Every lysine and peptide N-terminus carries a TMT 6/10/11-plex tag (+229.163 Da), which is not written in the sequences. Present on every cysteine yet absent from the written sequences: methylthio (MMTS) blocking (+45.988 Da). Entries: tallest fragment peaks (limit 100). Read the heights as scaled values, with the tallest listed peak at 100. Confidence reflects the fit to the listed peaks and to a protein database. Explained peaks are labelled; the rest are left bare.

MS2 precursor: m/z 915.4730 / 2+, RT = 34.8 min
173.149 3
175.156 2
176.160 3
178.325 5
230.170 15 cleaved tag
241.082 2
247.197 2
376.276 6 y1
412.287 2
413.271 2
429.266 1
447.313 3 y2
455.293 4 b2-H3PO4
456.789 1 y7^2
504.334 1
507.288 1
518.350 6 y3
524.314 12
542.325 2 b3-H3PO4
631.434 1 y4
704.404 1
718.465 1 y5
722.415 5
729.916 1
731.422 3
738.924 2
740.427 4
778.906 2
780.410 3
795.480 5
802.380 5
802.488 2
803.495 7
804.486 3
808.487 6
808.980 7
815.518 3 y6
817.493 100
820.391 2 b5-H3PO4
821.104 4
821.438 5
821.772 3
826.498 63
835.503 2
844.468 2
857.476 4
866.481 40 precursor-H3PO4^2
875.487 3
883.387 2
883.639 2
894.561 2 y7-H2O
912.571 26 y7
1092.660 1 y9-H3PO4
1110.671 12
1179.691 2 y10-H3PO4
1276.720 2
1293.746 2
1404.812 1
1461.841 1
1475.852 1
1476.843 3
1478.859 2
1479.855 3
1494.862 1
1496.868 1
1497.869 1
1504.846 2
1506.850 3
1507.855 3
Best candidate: S(ph)RSPT(ph)PPSIAAK (prob. 60%); alternatively S(ph)RS(ph)PTPPSIAAK (prob. 30%); alternatively SRS(ph)PT(ph)PPSIAAK (prob. 5%)
The site of the modification is ambiguous.

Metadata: Species of origin: Mus musculus. Recorded for this sample: strain: C57BL/6J; material: quadriceps muscle; extract: TiO2 phosphopeptide enrichment (acetyl-lysine flow-through); sex: male; mixed groups: young, aged, aged + Corylin, pooled reference. The proteins were cleaved with trypsin. These spectra were measured on Orbitrap Fusion Lumos.